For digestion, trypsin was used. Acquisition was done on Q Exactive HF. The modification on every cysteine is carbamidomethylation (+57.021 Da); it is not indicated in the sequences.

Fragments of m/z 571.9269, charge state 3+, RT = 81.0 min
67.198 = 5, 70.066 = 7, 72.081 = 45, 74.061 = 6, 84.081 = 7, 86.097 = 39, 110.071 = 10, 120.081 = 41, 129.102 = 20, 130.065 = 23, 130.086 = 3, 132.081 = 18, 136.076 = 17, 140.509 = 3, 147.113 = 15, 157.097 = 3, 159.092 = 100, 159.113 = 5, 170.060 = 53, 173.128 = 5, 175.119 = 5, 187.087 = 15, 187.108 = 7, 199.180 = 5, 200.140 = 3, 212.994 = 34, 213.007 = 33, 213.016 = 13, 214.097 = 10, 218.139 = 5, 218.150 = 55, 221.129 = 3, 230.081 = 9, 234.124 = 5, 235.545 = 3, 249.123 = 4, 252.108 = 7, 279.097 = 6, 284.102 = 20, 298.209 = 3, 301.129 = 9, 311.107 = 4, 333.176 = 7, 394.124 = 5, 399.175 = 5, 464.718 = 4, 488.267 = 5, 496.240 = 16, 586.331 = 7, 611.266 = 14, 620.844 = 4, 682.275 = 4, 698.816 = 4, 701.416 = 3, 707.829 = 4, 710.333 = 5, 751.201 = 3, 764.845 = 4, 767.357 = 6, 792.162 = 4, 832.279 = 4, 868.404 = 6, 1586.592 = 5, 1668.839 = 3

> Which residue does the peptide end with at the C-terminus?
Lysine, written K.

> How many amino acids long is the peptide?
It has 14 residues.

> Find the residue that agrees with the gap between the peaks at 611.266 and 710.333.
Taking the difference yields 99.067, in agreement with valine (V), residue mass 99.068.

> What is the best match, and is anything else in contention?
WNFNHFTGVDYDAK - confident

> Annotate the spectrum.
| m/z | ion |
|---|---|
| 147.113 | y1+ |
| 74.061 | y1++ |
| 218.150 | y2+ |
| 333.176 | y3+ |
| 496.240 | y4+ |
| 611.266 | y5+ |
| 710.333 | y6+ |
| 767.357 | y7+ |
| 868.404 | y8+ |
| 301.129 | b2+ |
| 129.102 | y1-H2O+ |
| 130.086 | y1-NH3+ |
| 200.140 | y2-H2O+ |
| 698.816 | y12-NH3++ |
| 284.102 | b2-NH3+ |
| 682.275 | b5-NH3+ |
| 157.097 | internal-GV |
| 221.129 | internal-FT-CO |
| 249.123 | internal-FT |
| 252.108 | internal-NH |
| 279.097 | internal-DY |
| 394.124 | internal-DYD |
| 399.175 | internal-FNH |
| 72.081 | imm(V) |
| 84.081 | imm(K-NH3) |
| 110.071 | imm(H) |
| 120.081 | imm(F) |
| 136.076 | imm(Y) |
| 159.092 | imm(W) |